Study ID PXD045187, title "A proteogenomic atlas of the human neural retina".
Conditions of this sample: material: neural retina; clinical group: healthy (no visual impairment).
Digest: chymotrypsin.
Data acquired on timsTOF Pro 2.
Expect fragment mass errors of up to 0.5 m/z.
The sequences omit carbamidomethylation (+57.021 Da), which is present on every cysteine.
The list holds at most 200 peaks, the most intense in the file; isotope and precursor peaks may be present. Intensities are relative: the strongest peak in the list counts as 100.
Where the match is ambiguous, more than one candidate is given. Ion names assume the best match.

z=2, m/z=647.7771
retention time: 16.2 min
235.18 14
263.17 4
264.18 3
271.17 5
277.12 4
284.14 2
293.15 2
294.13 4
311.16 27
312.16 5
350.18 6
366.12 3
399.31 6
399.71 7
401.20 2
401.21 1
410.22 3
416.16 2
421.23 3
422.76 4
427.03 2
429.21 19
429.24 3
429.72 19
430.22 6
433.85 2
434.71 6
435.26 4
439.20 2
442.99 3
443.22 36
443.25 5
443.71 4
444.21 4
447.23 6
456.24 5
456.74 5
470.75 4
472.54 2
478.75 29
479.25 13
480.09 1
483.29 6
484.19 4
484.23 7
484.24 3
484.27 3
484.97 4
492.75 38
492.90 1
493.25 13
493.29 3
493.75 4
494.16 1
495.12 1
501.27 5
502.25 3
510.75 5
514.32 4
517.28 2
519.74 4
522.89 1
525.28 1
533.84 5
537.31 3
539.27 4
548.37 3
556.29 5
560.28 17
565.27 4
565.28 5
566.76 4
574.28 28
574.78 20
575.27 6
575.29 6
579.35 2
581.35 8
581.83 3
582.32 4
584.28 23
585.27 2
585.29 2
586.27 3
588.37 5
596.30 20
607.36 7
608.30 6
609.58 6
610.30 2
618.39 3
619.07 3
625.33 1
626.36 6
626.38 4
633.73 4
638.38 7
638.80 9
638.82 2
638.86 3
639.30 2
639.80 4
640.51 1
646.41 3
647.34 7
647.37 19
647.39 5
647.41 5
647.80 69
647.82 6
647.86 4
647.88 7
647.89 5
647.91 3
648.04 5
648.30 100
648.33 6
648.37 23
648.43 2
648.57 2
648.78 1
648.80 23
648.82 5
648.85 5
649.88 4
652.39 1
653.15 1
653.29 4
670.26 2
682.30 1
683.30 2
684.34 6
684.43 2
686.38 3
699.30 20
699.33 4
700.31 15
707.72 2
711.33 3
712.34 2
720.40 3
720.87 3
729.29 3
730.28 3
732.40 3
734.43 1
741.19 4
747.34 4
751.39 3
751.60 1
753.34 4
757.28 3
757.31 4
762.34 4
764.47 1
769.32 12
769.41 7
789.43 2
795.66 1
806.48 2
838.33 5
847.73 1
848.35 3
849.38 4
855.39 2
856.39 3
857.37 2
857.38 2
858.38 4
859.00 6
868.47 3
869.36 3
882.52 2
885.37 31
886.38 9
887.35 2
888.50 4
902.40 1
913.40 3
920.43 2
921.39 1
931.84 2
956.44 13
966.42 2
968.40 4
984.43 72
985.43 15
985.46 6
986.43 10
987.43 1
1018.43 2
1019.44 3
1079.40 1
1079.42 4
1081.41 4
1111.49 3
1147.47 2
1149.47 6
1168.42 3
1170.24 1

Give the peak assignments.
311.16 → y2
410.22 → y3
429.21 → b4-H2O
443.22 → b7^2+
447.23 → b4
492.75 → b8^2+
574.28 → b9^2+
584.28 → b5
585.27 → b5 M+1
596.30 → y4
638.80 → parent-H2O^2+
682.30 → b6-NH3
699.30 → b6
711.33 → y5
848.35 → y6
885.37 → b7
886.38 → b7 M+1
956.44 → a8
966.42 → b8-H2O
984.43 → b8
985.43 → b8 M+1
1079.42 → y8
1147.47 → b9

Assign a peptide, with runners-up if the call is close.
KSCAHDWVYE [99%]

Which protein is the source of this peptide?
Putative nucleoside diphosphate kinase (NME2P1, O60361), residues 128 to 137 (not unique: other genes encoding it, 1).

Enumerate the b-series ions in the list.
b4, b5, b6, b7, b8 and b9.

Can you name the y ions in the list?
y2, y3, y4, y5, y6 and y8.